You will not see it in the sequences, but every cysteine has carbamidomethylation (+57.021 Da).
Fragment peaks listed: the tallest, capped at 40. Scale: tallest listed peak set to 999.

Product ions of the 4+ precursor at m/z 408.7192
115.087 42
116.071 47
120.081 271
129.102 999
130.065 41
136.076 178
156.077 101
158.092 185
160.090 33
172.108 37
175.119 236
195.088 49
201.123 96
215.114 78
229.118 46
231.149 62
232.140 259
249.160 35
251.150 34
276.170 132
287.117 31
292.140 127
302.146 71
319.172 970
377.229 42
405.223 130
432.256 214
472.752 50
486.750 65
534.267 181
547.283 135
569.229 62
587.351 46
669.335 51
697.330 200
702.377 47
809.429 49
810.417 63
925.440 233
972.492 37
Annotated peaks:
175.12 → y1 +R
232.14 → y2 +G
319.17 → y3 +S
160.09 → y3^2+
432.26 → y4 +I
547.28 → y5 +D
276.17 → b2 +FK
809.43 → b7
405.22 → b7^2+
972.49 → b8 +Y
486.75 → b8^2+
158.09 → y1-17
215.11 → y2-17
302.15 → y3-17
195.09 → int. GH
201.12 → int. IS
229.12 → int. ID
251.15 → int. HL
292.14 → int. PGH
534.27 → int. PGHLE
697.33 → int. PGHLEY
120.08 → immonium F
136.08 → immonium Y
Matches:
1) FKPGHLEYIDISGR: 0.98
Mods: none
Elemental formula: C75H114N20O21
Calculated mass: 1630.8467 Da
Precursor error: +0.6 ppm
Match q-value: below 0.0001
Measured neutral mass: 1630.848 Da

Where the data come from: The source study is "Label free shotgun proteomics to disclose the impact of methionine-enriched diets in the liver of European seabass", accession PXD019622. Species of origin: Dicentrarchus labrax. Sample details: material: liver; time: 85 days of feeding. The proteins were cleaved with trypsin. The instrument was Q Exactive.